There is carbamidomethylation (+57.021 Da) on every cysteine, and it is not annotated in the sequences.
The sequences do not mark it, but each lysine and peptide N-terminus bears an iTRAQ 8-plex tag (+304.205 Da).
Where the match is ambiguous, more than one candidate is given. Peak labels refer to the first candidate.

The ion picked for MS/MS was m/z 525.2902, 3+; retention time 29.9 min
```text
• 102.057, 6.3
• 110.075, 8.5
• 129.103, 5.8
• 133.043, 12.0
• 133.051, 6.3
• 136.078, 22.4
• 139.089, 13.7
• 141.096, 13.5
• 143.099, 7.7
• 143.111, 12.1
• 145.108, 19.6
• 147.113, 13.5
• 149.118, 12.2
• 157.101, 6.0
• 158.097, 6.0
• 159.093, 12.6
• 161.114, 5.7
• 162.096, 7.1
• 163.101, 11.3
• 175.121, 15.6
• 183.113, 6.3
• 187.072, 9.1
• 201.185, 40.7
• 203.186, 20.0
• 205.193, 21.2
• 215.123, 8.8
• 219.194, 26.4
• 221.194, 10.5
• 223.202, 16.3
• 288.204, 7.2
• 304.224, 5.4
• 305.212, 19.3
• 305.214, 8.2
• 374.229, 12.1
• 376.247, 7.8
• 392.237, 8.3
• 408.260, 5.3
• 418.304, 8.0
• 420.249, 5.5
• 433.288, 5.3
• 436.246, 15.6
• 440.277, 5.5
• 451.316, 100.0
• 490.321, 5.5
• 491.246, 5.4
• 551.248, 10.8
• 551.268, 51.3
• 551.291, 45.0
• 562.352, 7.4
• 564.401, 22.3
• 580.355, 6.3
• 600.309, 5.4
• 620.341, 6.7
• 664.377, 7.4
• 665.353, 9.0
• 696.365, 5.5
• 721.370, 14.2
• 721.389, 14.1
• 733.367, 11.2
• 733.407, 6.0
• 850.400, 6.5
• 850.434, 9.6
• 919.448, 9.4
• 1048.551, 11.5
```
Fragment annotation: 451.316 = y1; 564.401 = y2; 436.246 = b1; 551.291 = b2; 664.377 = b3; 721.389 = b4; 850.434 = b5; 408.260 = a1; 102.057 = imm(E); 133.043 = imm(C(cam)); 305.214 = tag ion
Sequence: MDLGECLK
Probability: 0.90
PTMs: only the fixed ones | Elemental formula: C53[13C]14H116N16[15N]2O20S2 | Calculated mass: 1572.8465 Da | Bonds covered: 7 of 7 | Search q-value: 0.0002 | Protein match: Luc7-like protein (FMC1-LUC7L2, A0ABI7ZF91) | Residues: 122-129 | Species: Felis catus | Observed mass: 1572.849 Da | Order not shown by the fragments: none

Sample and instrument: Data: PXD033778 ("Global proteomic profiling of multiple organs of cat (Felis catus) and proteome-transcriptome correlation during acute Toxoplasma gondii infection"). The sample was sourced from Felis catus. Conditions of this sample: time: 7 days post-infection. The proteins had been digested by trypsin. Run on TripleTOF 5600.